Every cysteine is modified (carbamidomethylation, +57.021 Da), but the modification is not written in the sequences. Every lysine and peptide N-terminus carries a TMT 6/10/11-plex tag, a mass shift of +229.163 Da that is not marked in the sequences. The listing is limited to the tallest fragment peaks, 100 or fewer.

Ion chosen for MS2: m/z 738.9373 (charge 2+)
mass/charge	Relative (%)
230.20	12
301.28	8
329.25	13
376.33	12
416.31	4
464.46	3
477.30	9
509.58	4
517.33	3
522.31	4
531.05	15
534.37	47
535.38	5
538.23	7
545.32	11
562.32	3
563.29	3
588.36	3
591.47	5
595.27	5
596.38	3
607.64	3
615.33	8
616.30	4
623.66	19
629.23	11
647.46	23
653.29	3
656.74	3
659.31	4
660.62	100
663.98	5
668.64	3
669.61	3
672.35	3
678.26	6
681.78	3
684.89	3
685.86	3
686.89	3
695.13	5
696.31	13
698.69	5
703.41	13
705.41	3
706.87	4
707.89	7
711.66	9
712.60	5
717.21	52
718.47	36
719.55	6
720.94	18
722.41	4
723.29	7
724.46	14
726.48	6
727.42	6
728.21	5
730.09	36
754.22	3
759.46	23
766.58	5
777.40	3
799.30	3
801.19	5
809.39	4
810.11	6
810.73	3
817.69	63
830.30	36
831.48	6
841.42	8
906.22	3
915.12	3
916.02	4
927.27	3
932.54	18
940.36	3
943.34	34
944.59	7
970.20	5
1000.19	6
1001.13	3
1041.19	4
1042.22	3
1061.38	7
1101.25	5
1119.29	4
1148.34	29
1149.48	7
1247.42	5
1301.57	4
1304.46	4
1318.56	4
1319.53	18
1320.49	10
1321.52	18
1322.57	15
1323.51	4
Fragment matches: 376.33: y1 | 477.30: y2 | 534.37: y3 | 647.46: y4 | 718.47: y5 | 817.69: y6 | 932.54: y7 | 329.25: b1 | 416.31: b2 | 545.32: b3 | 759.46: b5 | 830.30: b6 | 301.28: a1 | 730.09: prec-H2O^2 | 535.38: y3+i | 719.55: y5+i | 831.48: b6+i
Candidate: VSEDVAIGTK
Estimated confidence: 99%
Theoretical neutral mass: 1475.8601 Da | Explained intensity: 34% | Cleavages seen: 9 of 9 | Organism: Homo sapiens | Stretches of unproven order: none

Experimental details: This sample is of Homo sapiens origin. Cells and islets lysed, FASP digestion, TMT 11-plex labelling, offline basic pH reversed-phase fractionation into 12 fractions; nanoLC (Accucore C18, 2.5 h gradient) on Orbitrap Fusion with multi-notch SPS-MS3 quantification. The sample: run type: fraction series; material: hiPSC-derived pancreatic endocrine cells and adult pancreatic islets (mixed in TMT pool); extract: basic pH reversed-phase peptide fraction. The protein sample was treated with trypsin for digestion. Fragment spectra were generated by CID and measured on Orbitrap Fusion. MS2 resolution: low (0.5 m/z tolerance).